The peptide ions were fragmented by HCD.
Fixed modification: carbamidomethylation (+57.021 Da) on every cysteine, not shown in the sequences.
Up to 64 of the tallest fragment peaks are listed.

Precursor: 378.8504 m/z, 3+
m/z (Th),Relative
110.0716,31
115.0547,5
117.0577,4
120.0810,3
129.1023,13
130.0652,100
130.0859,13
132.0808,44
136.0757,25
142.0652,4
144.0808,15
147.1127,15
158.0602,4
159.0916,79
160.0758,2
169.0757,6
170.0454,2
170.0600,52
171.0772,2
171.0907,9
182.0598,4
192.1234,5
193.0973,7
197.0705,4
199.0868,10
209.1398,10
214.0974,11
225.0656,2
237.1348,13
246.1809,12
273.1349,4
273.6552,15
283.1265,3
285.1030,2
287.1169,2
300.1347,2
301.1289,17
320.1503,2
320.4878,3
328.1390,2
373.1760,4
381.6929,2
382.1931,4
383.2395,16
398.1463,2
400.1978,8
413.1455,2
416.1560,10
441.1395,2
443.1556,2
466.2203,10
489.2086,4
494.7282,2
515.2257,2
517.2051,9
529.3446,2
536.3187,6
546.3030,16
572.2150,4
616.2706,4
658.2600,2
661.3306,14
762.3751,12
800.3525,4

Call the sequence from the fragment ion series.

A neutral mass of 1133.529 Da follows from the precursor at m/z 378.8504 with charge 3+.

y ladder (C-terminus first), start = water + proton (19.018):
y1 147.1127: +128.0949 = K
y2 246.1809: +99.0682 = V
y3 383.2395: +137.0586 = H
y4 546.3030: +163.0635 = Y
y5 661.3306: +115.0276 = D
y6 762.3751: +101.0445 = T
Step from the final y ion to the whole peptide (MH+): 372.16 = a gap consistent with W + W

That gives [gap 372.16]TDYHVK; these steps do not settle the rest.

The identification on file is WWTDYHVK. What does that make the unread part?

Gap 372.16 -> WW (372.159)
Its calculated mass is 1133.529 Da, and the precursor gives 1133.529.

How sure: confident
Assignments: immonium H (110.0716), y1-H2O (129.1023), y1-NH3 (130.0859), immonium Y (136.0757), y1 (147.1127), immonium W (159.0916), y3^2+ (192.1234), y2 (246.1809), y4^2+ (273.6552), precursor-NH3^3+ (373.1760), y6^2+ (381.6929), y3 (383.2395), internal YHV (400.1978), internal DYH (416.1560), y7-NH3^2+ (466.2203), internal DYHV (515.2257), internal TDYH (517.2051), y4 (546.3030), y5 (661.3306), y6 (762.3751)